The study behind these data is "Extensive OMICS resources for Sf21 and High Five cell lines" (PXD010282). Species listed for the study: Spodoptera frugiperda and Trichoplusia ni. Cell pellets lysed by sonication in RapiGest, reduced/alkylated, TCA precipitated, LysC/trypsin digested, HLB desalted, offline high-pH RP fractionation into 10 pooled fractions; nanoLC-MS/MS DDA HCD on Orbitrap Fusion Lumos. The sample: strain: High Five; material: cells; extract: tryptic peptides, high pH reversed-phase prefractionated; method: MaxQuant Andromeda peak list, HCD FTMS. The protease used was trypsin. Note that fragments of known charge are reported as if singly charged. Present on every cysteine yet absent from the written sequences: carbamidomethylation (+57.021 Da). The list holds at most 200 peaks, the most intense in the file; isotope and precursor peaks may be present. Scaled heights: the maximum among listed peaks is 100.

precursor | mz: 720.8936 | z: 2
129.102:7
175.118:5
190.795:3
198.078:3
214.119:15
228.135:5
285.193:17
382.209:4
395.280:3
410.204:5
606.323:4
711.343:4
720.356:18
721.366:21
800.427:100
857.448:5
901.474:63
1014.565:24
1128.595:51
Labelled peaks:
| m/z | ion |
|---|---|
| 800.427 | y7 |
| 901.474 | y8 |
| 1128.595 | y10 |
| 1014.565 | y9 |
| 214.119 | b3 |
| 129.102 | a2 |
| 410.204 | b5-NH3 |
| 175.118 | y1 |
| 228.135 | int NL |
Proposed sequence: VGGVNLTPNVEVSR (probable, 90%)
Formula: C61H105N19O21
Calculated monoisotopic mass: 1439.7732 Da
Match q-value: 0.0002
Protein's organism: Trichoplusia ni
Observed mass: 1439.773 Da